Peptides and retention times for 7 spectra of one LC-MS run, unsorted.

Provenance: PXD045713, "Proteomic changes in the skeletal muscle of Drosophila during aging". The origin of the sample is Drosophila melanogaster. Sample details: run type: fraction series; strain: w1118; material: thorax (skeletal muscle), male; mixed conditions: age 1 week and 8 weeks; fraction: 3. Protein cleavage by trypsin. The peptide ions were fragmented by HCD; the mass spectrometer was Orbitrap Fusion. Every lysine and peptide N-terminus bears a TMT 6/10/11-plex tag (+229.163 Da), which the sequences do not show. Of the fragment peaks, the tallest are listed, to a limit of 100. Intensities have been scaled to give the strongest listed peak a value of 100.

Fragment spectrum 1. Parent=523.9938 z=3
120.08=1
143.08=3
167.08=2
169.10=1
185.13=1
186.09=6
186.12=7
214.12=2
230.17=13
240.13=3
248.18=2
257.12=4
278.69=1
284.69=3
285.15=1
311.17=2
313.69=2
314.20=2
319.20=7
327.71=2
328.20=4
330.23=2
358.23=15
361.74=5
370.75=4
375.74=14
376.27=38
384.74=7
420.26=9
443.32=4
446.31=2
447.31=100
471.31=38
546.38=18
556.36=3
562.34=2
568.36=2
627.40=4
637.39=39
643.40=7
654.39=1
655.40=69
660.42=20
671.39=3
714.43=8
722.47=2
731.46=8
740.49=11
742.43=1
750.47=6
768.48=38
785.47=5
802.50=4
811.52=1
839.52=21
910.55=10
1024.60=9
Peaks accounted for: 143.08 is int. AA, 185.13 is int. IA, 186.09 is int. AN, 186.12 is int. NV-28, 214.12 is int. NV, 230.17 is whole tag, 257.12 is int. AAN, 285.15 is int. ANV, 330.23 is a1, 358.23 is b1, 376.27 is y1, 443.32 is a2, 447.31 is y2, 471.31 is b2, 546.38 is y3, 568.36 is b3, 627.40 is a4, 637.39 is b4-18, 643.40 is y4-17, 655.40 is b4, 660.42 is y4, 714.43 is y5-17, 731.46 is y5, 740.49 is a5, 750.47 is b5-18, 768.48 is b5, 785.47 is y6-17, 802.50 is y6, 811.52 is a6, 839.52 is b6, 910.55 is b7, 1024.60 is b8
Top hit: QLPSIAANVAK (confidence 0.99)
Eluted at 75.2 min

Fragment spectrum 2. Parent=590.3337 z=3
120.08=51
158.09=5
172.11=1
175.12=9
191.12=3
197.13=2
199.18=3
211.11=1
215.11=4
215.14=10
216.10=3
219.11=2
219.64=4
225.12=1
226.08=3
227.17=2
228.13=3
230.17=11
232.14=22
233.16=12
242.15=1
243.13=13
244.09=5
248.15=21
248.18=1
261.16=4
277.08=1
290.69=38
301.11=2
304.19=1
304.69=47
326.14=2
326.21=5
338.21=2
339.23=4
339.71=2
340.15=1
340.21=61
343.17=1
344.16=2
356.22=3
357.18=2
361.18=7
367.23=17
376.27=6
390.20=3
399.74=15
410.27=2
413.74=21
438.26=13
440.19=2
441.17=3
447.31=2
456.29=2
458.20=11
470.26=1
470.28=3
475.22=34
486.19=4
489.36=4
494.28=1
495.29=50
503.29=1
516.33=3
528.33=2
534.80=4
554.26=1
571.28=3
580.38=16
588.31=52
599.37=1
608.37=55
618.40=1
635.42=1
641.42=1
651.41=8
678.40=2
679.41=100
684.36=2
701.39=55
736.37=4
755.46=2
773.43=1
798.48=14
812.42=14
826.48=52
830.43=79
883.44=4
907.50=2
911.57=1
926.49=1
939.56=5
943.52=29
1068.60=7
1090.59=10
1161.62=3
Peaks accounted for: 120.08 is immonium F, 158.09 is y1-17, 175.12 is y1, 191.12 is int. AF-28, 199.18 is int. LI-28, 215.11 is y2-17, 215.14 is int. IE-28, 216.10 is int. NE-28, 219.11 is int. AF, 219.64 is b2^2, 225.12 is int. IE-18, 226.08 is int. NE-18, 227.17 is int. LI, 228.13 is int. IN, 230.17 is whole tag, 232.14 is y2, 233.16 is int. FI-28, 242.15 is int. AGL, 243.13 is int. IE, 244.09 is int. NE, 248.15 is b3^2, 261.16 is int. FI, 301.11 is int. NEG, 304.69 is b4^2, 338.21 is int. IEL-18, 339.23 is a1, 340.21 is b5^2, 343.17 is y3-18, 344.16 is y3-17, 356.22 is int. IEL, 357.18 is int. INE, 361.18 is y3, 367.23 is b1, 390.20 is int. FIE, 410.27 is a2, 413.74 is b6^2, 438.26 is b2, 458.20 is y4-17, 470.26 is int. ELIN, 470.28 is b7^2, 475.22 is y4, 495.29 is b3, 503.29 is int. FIEL, 534.80 is b8^2, 571.28 is y5-17, 580.38 is a4, 588.31 is y5, 608.37 is b4, 651.41 is a5, 679.41 is b5, 684.36 is y6-17, 701.39 is y6, 798.48 is a6, 812.42 is y7-18, 826.48 is b6, 830.43 is y7, 911.57 is a7, 926.49 is y8-17, 939.56 is b7, 943.52 is y8, 1068.60 is b8, 1090.59 is y9, 1161.62 is y10
Top hit: HAGLAFIELINEGR (confidence 0.99)
Eluted at 102.2 min

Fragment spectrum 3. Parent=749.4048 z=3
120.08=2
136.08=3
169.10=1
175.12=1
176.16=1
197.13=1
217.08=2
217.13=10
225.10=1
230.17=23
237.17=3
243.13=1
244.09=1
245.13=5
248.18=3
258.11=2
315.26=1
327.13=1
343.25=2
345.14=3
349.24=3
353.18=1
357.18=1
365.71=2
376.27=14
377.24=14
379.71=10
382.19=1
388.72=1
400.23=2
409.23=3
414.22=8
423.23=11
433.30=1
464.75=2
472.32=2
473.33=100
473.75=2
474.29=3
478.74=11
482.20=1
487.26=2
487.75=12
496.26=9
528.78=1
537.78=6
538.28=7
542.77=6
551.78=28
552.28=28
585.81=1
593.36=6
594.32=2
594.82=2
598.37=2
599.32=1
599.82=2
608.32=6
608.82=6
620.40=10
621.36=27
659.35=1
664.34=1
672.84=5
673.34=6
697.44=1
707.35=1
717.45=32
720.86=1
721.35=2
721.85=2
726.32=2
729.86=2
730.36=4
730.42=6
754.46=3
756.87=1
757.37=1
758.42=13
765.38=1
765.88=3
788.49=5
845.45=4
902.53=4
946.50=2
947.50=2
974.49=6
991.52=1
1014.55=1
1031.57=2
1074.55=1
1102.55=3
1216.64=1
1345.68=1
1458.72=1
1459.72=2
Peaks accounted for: 120.08 is immonium F, 169.10 is int. AP, 217.08 is int. SE, 217.13 is int. PF-28, 225.10 is int. HS, 230.17 is whole tag, 237.17 is y2^2, 243.13 is int. LE, 244.09 is int. EN, 245.13 is int. PF, 258.11 is int. EQ, 327.13 is int. SEQ-18, 345.14 is int. SEQ, 349.24 is a1, 357.18 is int. LEN, 376.27 is y1, 377.24 is b1, 379.71 is b4^2, 382.19 is int. PFH, 414.22 is b5-18^2, 423.23 is b5^2, 473.33 is y2, 474.29 is b2, 478.74 is b6-18^2, 482.20 is int. HSEQ, 487.75 is b6^2, 542.77 is b7-18^2, 551.78 is b7^2, 552.28 is b7^2 M+1, 593.36 is a3, 599.32 is b8-18^2, 599.82 is b8-18^2 M+1, 608.32 is b8^2, 608.82 is b8^2 M+1, 620.40 is y3, 621.36 is b3, 672.84 is b9^2, 673.34 is b9^2 M+1, 717.45 is y4, 720.86 is b10-18^2, 721.35 is b10-17^2, 721.85 is b10-17^2 M+1, 726.32 is int. PFHSEQ, 729.86 is b10^2, 730.42 is a4, 756.87 is b11-17^2, 757.37 is b11-17^2 M+1, 758.42 is b4, 765.38 is b11^2, 788.49 is y5, 845.45 is b5, 902.53 is y6, 946.50 is a6, 947.50 is a6 M+1, 974.49 is b6, 1014.55 is y7-17, 1031.57 is y7, 1074.55 is a7, 1102.55 is b7, 1458.72 is b10, 1459.72 is b10 M+1
Top hit: FPFHSEQLENAPFPK (confidence 0.99)
Eluted at 94.3 min

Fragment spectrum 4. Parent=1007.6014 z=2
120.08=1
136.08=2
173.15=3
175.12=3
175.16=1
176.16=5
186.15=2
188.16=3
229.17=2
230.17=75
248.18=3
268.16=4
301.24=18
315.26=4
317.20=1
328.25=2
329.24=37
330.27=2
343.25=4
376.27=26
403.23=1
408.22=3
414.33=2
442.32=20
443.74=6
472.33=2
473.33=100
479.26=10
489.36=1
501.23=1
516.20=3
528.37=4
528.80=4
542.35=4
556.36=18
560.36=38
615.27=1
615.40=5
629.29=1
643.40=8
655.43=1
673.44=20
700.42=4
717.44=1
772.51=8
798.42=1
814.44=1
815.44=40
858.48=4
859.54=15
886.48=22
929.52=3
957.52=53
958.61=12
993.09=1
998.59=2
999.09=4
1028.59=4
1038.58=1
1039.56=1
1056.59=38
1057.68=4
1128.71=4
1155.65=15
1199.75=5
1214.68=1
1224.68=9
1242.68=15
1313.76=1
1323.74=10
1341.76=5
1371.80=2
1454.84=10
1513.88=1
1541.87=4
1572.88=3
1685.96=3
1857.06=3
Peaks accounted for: 230.17 is whole tag, 301.24 is a1, 329.24 is b1, 376.27 is y1, 414.33 is a2, 442.32 is b2, 473.33 is y2, 528.37 is a3, 542.35 is y3-18, 556.36 is b3, 560.36 is y3, 615.40 is a4, 643.40 is b4, 655.43 is y4-18, 673.44 is y4, 700.42 is b5, 772.51 is y5, 798.42 is b6-17, 815.44 is b6, 858.48 is a7, 859.54 is y6, 886.48 is b7, 929.52 is a8, 957.52 is b8, 958.61 is y7, 998.59 is parent-18^2, 999.09 is parent-17^2, 1028.59 is a9, 1038.58 is b9-18, 1039.56 is b9-17, 1056.59 is b9, 1057.68 is y8, 1128.71 is y9, 1155.65 is b10, 1199.75 is y10, 1214.68 is a11, 1224.68 is b11-18, 1242.68 is b11, 1313.76 is a12, 1323.74 is b12-18, 1341.76 is b12, 1371.80 is y12, 1454.84 is b13, 1513.88 is a14, 1541.87 is b14, 1572.88 is y14, 1685.96 is y15
Top hit: VLNSGDAAVVSVLSPK (confidence 0.99)
Eluted at 105.2 min

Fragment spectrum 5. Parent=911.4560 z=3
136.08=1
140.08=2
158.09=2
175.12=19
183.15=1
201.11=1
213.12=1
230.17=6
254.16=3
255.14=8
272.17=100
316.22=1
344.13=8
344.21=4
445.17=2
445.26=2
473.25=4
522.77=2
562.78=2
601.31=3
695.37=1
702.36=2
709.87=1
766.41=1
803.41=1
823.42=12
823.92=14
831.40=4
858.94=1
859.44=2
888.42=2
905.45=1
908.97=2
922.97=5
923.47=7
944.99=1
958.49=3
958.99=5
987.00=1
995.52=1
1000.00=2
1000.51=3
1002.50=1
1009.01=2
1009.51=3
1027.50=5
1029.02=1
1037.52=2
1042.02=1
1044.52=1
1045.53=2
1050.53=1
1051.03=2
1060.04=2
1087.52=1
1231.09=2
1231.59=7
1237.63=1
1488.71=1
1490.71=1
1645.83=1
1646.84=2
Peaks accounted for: 136.08 is immonium Y, 158.09 is y1-17, 175.12 is y1, 230.17 is whole tag, 254.16 is y2-18, 255.14 is y2-17, 272.17 is y2, 316.22 is a1, 344.13 is int. PMD, 344.21 is b1, 445.17 is int. TPMD, 445.26 is a2, 473.25 is b2, 522.77 is b7^2, 562.78 is b8-17^2, 601.31 is b3, 702.36 is b4, 803.41 is a5, 823.42 is b12^2, 823.92 is b12^2 M+1, 831.40 is b5, 858.94 is b13^2, 859.44 is b13^2 M+1, 888.42 is b6, 905.45 is parent-18^3, 922.97 is b14^2, 923.47 is b14^2 M+1, 958.49 is b15^2, 958.99 is b15^2 M+1, 1000.00 is b16-18^2, 1000.51 is b16-17^2, 1009.01 is b16^2, 1009.51 is b16^2 M+1, 1027.50 is b7-17, 1044.52 is b7, 1050.53 is b17-18^2, 1051.03 is b17-17^2, 1087.52 is y10, 1231.09 is b20^2, 1237.63 is b9-17, 1645.83 is b12, 1646.84 is b12 M+1
Top hit: NEQTEGRPLYLDAQATTPMDPR (confidence 0.99)
Eluted at 56.4 min

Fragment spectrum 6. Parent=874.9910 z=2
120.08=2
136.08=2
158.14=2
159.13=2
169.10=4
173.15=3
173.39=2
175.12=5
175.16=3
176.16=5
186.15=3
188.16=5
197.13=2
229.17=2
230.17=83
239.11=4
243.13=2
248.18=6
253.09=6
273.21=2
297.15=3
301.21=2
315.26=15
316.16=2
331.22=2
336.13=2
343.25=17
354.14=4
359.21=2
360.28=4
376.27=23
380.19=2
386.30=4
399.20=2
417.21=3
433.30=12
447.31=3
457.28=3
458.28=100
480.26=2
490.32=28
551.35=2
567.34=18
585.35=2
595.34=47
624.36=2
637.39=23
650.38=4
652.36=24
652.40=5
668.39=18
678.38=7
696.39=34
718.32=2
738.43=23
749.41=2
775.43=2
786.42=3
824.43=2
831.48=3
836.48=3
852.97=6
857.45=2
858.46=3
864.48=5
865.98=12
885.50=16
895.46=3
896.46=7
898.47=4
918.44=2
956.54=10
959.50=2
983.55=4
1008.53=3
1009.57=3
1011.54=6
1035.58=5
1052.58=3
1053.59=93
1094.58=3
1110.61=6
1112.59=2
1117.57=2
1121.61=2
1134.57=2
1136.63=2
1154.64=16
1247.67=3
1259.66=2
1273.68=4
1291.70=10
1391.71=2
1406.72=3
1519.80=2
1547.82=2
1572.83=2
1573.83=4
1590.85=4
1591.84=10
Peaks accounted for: 120.08 is immonium F, 169.10 is int. PA, 230.17 is whole tag, 239.11 is int. HT, 253.09 is int. DH, 315.26 is a1, 316.16 is int. PAF, 336.13 is int. DHT-18, 343.25 is b1, 354.14 is int. DHT, 376.27 is y1, 417.21 is int. TPAF, 433.30 is y2, 458.28 is b2, 490.32 is y3, 567.34 is a3, 595.34 is b3, 637.39 is y4, 668.39 is a4, 678.38 is b4-18, 696.39 is b4, 738.43 is y5, 775.43 is b5-18, 836.48 is a6, 864.48 is b6, 865.98 is parent-18^2, 885.50 is y6, 956.54 is y7, 983.55 is a7, 1011.54 is b7, 1035.58 is y8-18, 1053.59 is y8, 1094.58 is b8-18, 1112.59 is b8, 1136.63 is y9-18, 1154.64 is y9, 1259.66 is b9, 1273.68 is y10-18, 1291.70 is y10, 1406.72 is y11
Top hit: LDHTPAFTFGGK (confidence 0.99)
Eluted at 73.9 min

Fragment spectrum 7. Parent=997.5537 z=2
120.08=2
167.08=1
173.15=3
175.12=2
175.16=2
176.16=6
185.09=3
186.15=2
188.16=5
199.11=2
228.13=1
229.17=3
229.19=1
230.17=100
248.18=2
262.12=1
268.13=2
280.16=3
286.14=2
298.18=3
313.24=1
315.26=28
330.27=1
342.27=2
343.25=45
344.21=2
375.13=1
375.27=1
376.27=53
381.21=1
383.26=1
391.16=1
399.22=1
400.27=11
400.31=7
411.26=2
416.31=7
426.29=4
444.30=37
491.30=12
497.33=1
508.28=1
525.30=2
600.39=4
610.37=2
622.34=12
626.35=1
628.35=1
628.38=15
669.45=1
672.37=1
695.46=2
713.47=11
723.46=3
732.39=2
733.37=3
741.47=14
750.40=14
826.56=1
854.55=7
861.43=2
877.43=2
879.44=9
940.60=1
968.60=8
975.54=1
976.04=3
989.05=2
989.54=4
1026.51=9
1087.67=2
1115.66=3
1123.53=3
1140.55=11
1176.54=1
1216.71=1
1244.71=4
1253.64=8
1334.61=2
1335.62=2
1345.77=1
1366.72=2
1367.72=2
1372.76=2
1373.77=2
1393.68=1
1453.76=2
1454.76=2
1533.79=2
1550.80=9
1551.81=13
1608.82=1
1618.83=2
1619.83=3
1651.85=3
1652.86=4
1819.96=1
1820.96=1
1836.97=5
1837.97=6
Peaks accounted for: 120.08 is immonium F, 167.08 is int. PS-18, 185.09 is int. PS, 199.11 is int. TP, 228.13 is int. LN, 230.17 is whole tag, 262.12 is int. NF, 268.13 is int. TPS-18, 280.16 is int. PSI-18, 286.14 is int. TPS, 298.18 is int. PSI, 315.26 is a1, 343.25 is b1, 375.13 is int. QMD, 376.27 is y1, 391.16 is int. NFE, 399.22 is int. TPSI, 411.26 is int. PSIL, 416.31 is a2, 426.29 is b2-18, 444.30 is b2, 491.30 is y2, 525.30 is int. PSILN, 600.39 is a4, 610.37 is b4-18, 622.34 is y3, 628.38 is b4, 672.37 is int. PSILNF, 713.47 is a5, 723.46 is b5-18, 732.39 is y4-18, 733.37 is y4-17, 741.47 is b5, 750.40 is y4, 826.56 is a6, 854.55 is b6, 861.43 is y5-18, 879.44 is y5, 940.60 is a7, 968.60 is b7, 989.05 is parent-17^2, 989.54 is parent-17^2 M+1, 1026.51 is y6, 1087.67 is a8, 1115.66 is b8, 1123.53 is y7-17, 1140.55 is y7, 1216.71 is a9, 1244.71 is b9, 1253.64 is y8, 1366.72 is y9, 1367.72 is y9 M+1, 1372.76 is b10, 1373.77 is b10 M+1, 1453.76 is y10, 1454.76 is y10 M+1, 1550.80 is y11, 1551.81 is y11 M+1, 1618.83 is b12, 1619.83 is b12 M+1, 1651.85 is y12, 1652.86 is y12 M+1
Top hit: ITPSILNFEQMDK (confidence 0.99)
Eluted at 116.6 min